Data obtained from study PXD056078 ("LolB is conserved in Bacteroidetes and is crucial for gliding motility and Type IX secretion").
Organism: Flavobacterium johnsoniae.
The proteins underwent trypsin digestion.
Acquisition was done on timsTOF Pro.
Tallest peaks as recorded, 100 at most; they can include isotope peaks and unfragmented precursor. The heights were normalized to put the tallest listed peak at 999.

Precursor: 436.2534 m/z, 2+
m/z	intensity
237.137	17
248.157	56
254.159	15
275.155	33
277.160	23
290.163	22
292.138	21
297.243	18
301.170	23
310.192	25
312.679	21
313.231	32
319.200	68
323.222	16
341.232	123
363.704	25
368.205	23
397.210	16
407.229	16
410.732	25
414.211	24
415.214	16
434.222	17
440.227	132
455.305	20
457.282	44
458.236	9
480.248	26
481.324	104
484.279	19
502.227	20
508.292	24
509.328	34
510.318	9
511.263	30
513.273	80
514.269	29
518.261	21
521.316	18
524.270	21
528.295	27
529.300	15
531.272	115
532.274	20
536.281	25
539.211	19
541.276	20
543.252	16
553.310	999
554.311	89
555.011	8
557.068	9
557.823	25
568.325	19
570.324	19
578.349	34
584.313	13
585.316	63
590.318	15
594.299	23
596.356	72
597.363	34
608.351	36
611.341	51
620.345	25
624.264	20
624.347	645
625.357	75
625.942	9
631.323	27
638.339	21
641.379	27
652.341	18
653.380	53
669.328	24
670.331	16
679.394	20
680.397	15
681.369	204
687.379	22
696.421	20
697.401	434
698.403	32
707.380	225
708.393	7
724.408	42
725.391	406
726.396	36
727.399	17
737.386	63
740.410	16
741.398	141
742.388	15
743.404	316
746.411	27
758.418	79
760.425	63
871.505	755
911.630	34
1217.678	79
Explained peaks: 248.157 [y2 +TK], 319.200 [y3 +A], 434.222 [y4 +D], 531.272 [y5 +P], 687.379 [y6 +R], 758.418 [y7 +A], 341.232 [b3 +LAR], 553.310 [b5 +PD], 277.160 [b5++], 624.347 [b6 +A], 312.679 [b6++], 725.391 [b7 +T], 513.273 [y5-H2O], 740.410 [y7-H2O], 741.398 [y7-NH3], 323.222 [b3-H2O], 536.281 [b5-NH3], 707.380 [b7-H2O], 313.231 [a3], 596.356 [a6], 697.401 [a7], 871.505 [parent], 254.159 [internal RP], 440.227 [internal ARPD], 532.274 [y5 iso1], 554.311 [b5 iso1], 597.363 [a6 iso1], 698.403 [a7 iso1], 726.396 [b7 iso1], 727.399 [b7 iso2]
Peptide call: LARPDATK, 0.99
Modified residues: none
Chemical formula: C37H66N12O12
Calculated monoisotopic mass: 870.4923 Da
Precursor mass error: -0.1 ppm
Bond coverage: 7 of 7
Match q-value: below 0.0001
Taxon: Flavobacterium johnsoniae
Residues whose order the peaks leave open: none